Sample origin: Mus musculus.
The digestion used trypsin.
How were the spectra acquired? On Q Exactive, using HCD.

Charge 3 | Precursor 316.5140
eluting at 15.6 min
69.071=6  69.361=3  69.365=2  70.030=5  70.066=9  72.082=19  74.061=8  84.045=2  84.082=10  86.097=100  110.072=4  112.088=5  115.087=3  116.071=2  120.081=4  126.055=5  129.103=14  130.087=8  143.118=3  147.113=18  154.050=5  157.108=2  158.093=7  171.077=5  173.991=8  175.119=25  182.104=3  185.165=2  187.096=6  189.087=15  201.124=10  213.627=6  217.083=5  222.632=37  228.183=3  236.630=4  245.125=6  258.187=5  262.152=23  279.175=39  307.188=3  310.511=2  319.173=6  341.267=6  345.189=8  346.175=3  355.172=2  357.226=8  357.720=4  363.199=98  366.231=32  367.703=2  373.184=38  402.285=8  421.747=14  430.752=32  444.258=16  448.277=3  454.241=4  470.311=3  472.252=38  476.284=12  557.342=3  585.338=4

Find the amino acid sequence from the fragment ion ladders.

Taking the precursor at m/z 316.5140 with its charge of 3+, we get a neutral mass of 946.520 Da.

With water plus a proton (19.018) as the starting point, the y ladder from the C-terminus reads:
y1 175.119: +156.101 = R
y2 262.152: +87.033 = S
y3 363.199: +101.047 = T
y4 476.284: +113.085 = L/I
From the last y ion to the whole peptide (MH+): 471.24 = residues not identified by this step

b series, N-terminal end first, starting from the mass of a proton (1.007):
b2 217.083: +216.076 = perhaps D + T, or E + S (order unknown)
b3 373.184: +156.101 = R
b4 472.252: +99.068 = V
b5 585.338: +113.086 = L/I
Between the last b ion and the whole peptide (MH+ - H2O): 344.18 = residues not identified by this step

Together the steps give [216.076 Da]RVLTSR, with each open stretch written as its mass. Read L as L or I.

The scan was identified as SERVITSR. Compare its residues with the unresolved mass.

Gap 216.076 -> SE (216.075)
Calculated mass 946.520 Da; observed 946.520 Da.

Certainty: 0.99
Fragment ions:
m/z 175.12: y1
m/z 262.15: y2
m/z 363.20: y3
m/z 182.10: y3^2
m/z 476.28: y4
m/z 366.23: y6^2
m/z 430.75: y7^2
m/z 217.08: b2
m/z 373.18: b3
m/z 187.10: b3^2
m/z 472.25: b4
m/z 236.63: b4^2
m/z 585.34: b5
m/z 157.11: y1-H2O
m/z 158.09: y1-NH3
m/z 245.13: y2-NH3
m/z 346.18: y3-NH3
m/z 557.34: y5-H2O
m/z 279.18: y5-H2O^2
m/z 357.23: y6-H2O^2
m/z 357.72: y6-NH3^2
m/z 421.75: y7-H2O^2
m/z 355.17: b3-H2O
m/z 454.24: b4-H2O
m/z 189.09: a2
m/z 345.19: a3
m/z 444.26: a4
m/z 310.51: p-H2O^3
m/z 470.31: int. RVIT
m/z 72.08: imm(V)
m/z 74.06: imm(T)
m/z 84.05: imm(E-H2O)
m/z 86.10: imm(L/I)
m/z 112.09: imm(R-NH3)